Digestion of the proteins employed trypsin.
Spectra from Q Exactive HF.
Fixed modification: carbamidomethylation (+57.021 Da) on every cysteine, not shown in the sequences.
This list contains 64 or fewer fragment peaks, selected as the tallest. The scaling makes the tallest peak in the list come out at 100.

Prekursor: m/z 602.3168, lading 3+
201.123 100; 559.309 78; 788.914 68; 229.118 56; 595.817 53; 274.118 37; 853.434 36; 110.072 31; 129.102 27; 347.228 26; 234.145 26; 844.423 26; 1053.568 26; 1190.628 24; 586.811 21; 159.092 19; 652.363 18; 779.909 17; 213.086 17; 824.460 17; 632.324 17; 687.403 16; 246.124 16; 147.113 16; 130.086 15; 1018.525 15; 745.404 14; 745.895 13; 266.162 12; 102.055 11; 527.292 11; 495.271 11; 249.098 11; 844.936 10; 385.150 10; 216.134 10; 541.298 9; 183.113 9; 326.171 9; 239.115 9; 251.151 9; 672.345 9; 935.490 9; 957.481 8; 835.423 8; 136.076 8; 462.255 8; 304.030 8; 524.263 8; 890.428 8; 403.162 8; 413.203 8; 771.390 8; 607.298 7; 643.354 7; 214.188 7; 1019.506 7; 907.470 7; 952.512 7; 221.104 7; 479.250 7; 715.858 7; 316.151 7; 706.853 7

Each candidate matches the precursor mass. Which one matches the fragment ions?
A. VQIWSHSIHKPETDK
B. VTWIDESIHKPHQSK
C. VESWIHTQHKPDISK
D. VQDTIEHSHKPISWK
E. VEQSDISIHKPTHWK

Answer: C

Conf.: 99%
Marked peaks:
ion	m/z
y1	147.11
y2	234.15
y3	347.23
y4	462.26
y5	559.31
y6	687.40
y7	824.46
y8	952.51
y9	1053.57
y9²⁺	527.29
y10	1190.63
y10²⁺	595.82
y11²⁺	652.36
y12²⁺	745.40
y13²⁺	788.91
b2	229.12
b3	316.15
b11²⁺	672.35
y1-H2O	129.10
y1-NH3	130.09
y2-H2O	216.13
y5-H2O	541.30
y8-NH3	935.49
y10-H2O²⁺	586.81
y11-H2O²⁺	643.35
y13-H2O²⁺	779.91
y14-H2O²⁺	844.42
a2	201.12
internal PD	213.09
internal HT-H2O	221.10
internal HT	239.12
internal SW-CO	246.12
internal IH	251.15
internal HK	266.16
internal SW	274.12
internal PDI	326.17
internal ESW-H2O	385.15
internal ESW	403.16
internal PDIS	413.20
internal SWIH	524.26
immonium E	102.06
immonium H	110.07
immonium W	159.09